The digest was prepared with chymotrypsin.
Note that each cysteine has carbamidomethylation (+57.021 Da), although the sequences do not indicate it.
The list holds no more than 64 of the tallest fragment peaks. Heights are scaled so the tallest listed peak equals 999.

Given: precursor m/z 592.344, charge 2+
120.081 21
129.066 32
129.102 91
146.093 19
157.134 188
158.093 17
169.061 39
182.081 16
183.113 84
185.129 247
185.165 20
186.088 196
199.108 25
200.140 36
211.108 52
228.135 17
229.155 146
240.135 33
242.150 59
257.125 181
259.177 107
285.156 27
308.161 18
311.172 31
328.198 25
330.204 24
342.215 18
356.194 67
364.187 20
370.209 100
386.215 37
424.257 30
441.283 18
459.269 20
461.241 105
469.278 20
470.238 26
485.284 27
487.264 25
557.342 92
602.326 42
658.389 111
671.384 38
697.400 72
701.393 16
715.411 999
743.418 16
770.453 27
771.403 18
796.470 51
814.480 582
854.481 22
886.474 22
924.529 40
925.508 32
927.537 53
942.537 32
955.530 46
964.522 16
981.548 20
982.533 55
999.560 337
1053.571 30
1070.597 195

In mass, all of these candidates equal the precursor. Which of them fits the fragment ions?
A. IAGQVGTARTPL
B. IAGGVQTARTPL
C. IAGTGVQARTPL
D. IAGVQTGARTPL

Best fit: A
Ion matches (b and y): 15 for A, 11 for B, 10 for C and 12 for D.

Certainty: 99%
Marked peaks: AG internal = 129.066; a2 = 157.134; GQ-CO internal = 158.093; b2 = 185.129; GQ internal = 186.088; TP internal = 199.108; QV-CO internal = 200.140; QV internal = 228.135; y2 = 229.155; b3 = 242.150; AGQ internal = 257.125; GQV internal = 285.156; y3 = 330.204; a4 = 342.215; AGQV internal = 356.194; b4 = 370.209; GTAR internal = 386.215; a5 = 441.283; b5 = 469.278; y5 = 557.342; y6 = 658.389; y7-H2O = 697.400; y7 = 715.411; y8-H2O = 796.470; y8 = 814.480; b9 = 854.481; y9-H2O = 924.529; y9-NH3 = 925.508; a10 = 927.537; y9 = 942.537; b10 = 955.530; y10-H2O = 981.548; y10-NH3 = 982.533; y10 = 999.560; y11-NH3 = 1053.571; y11 = 1070.597